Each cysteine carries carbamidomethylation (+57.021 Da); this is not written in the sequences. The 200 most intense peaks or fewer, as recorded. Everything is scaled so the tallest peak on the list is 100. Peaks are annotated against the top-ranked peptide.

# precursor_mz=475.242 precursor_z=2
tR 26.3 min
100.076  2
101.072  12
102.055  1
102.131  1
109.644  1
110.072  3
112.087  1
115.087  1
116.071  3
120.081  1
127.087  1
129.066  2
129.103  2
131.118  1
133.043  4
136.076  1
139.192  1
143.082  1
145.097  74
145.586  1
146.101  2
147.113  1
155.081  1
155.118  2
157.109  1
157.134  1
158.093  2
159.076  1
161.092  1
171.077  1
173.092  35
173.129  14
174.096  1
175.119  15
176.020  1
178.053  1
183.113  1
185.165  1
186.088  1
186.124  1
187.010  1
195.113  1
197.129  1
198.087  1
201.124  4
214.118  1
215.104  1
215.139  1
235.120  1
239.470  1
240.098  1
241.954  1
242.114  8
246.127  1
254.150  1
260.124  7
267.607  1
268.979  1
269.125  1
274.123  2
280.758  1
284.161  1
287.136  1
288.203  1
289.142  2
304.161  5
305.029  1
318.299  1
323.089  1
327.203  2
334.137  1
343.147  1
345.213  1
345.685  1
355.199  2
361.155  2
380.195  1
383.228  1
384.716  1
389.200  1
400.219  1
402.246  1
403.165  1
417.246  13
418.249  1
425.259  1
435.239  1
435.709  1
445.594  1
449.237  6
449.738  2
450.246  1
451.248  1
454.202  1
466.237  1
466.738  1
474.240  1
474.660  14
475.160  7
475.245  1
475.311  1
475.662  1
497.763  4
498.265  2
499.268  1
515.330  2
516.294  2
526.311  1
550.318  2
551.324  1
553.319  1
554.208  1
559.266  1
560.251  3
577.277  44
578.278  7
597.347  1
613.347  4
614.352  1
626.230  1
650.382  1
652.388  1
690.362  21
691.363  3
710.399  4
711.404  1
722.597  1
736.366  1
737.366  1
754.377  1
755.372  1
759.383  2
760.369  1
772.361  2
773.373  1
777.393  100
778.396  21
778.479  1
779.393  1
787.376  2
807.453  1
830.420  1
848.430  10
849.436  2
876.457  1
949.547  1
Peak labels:
immonium E	102.055
immonium R-NH3	112.087
immonium C(cam)	133.043
a2	145.097
a2 isotope	146.101
b2-H2O	155.081
y1-H2O	157.109
y1-NH3	158.093
internal AS	159.076
b2	173.092
internal SL-CO	173.129
b2 isotope	174.096
y1	175.119
internal SL-H2O	183.113
internal SL	201.124
b3-H2O	242.114
internal LC-CO	246.127
b3	260.124
internal LC	274.123
y2-NH3	287.136
y4 2+	289.142
y2	304.161
y5 2+	345.685
b4-H2O	355.199
internal SLC	361.155
y6-H2O 2+	380.195
y6 2+	389.200
y3-NH3	400.219
internal CLE	403.165
y3	417.246
y3 isotope	418.249
precursor-H2O 2+	466.237
precursor-H2O 2+ isotope	466.738
internal SLCL	474.240
precursor 2+	475.245
y4-H2O	559.266
y4-NH3	560.251
y4	577.277
y4 isotope	578.278
y5	690.362
y5 isotope	691.363
y6-H2O	759.383
y6-NH3	760.369
y6	777.393
y6 isotope	778.396
y6 2nd isotope	779.393
y7-H2O	830.420
y7	848.430
y7 isotope	849.436
Best hit: TASLCLER
Assignment confidence: 0.99
Runners-up: none in contention
Matched intensity: 77%; Cleavages seen: 7 of 7; Neutral mass: 948.469 Da

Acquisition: The sample analysed here came from Homo sapiens. Sample conditions: strain: U2OS; material: cells; method: Q Exactive HF. Cleavage enzyme: trypsin. The fragmentation method was HCD.